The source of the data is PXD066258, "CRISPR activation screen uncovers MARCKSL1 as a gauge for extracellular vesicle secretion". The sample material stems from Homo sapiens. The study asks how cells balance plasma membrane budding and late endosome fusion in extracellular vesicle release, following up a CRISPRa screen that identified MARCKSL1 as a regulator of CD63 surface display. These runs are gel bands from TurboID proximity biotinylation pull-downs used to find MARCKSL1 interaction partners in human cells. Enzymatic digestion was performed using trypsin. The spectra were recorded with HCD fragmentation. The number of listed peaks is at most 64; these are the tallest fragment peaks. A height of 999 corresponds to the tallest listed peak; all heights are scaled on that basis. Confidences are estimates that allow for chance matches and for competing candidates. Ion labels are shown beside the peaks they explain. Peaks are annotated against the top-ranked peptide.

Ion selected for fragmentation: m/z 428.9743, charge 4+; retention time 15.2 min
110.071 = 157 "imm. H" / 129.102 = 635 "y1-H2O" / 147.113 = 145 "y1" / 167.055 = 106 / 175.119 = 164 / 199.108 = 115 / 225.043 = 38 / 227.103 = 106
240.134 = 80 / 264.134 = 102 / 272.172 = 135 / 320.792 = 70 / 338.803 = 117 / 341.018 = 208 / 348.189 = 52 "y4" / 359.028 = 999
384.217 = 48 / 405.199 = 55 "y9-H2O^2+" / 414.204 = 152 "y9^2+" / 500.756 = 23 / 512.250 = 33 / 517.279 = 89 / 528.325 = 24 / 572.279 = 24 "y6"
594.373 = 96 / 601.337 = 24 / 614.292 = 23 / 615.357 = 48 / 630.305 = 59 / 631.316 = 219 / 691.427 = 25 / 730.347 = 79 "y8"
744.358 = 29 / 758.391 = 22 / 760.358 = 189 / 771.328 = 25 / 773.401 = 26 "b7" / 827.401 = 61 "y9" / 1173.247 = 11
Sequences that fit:
1. KGEAMQKLPGTSHGGSK (0.90)
Mass error: +0.3 ppm; Bonds covered: 6 of 16; Species: Homo sapiens; Precursor neutral mass: 1711.868 Da